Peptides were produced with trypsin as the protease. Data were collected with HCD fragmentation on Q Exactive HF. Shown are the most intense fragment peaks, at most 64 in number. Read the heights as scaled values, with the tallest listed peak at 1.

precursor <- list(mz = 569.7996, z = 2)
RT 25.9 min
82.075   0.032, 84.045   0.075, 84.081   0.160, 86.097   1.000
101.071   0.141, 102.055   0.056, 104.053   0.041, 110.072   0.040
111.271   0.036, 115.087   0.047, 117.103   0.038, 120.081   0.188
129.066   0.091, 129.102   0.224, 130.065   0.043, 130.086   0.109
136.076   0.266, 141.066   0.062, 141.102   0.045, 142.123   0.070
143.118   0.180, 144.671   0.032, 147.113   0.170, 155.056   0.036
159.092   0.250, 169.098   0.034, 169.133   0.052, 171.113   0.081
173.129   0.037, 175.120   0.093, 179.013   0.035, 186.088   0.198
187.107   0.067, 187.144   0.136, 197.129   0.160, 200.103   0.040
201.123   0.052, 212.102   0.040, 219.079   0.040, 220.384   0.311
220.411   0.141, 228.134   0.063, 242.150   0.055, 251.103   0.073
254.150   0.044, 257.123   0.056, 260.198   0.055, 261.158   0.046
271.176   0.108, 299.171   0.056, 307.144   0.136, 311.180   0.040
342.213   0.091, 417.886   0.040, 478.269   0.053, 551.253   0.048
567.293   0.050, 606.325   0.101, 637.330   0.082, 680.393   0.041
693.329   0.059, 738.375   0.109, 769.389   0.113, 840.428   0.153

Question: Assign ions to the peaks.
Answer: 147.11 -> y1 +K, 260.20 -> y2 +L, 478.27 -> y4 +SM, 606.33 -> y6 +GA, 769.39 -> y7 +Y, 840.43 -> y8 +A, 129.07 -> b2 +GA, 186.09 -> b3 +G, 299.17 -> b4 +L, 129.10 -> y1-H2O, 130.09 -> y1-NH3, 101.07 -> a2, 271.18 -> a4, 242.15 -> internal-AGL, 84.08 -> K-NH3 immonium, 86.10 -> L/I immonium, 104.05 -> M immonium, 136.08 -> Y immonium

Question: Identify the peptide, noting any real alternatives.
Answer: GAGLAYGASMLK
Match confidence: confident, 99%
Competing matches: n/a

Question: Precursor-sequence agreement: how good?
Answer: m/z calculated: 569.7999. Resulting error: -0.5 ppm.

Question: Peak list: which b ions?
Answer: b2, b3 and b4.

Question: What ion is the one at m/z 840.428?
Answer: The m/z 840.428 peak is y8, meaning the last 8 residues (AYGASMLK), charge 1+.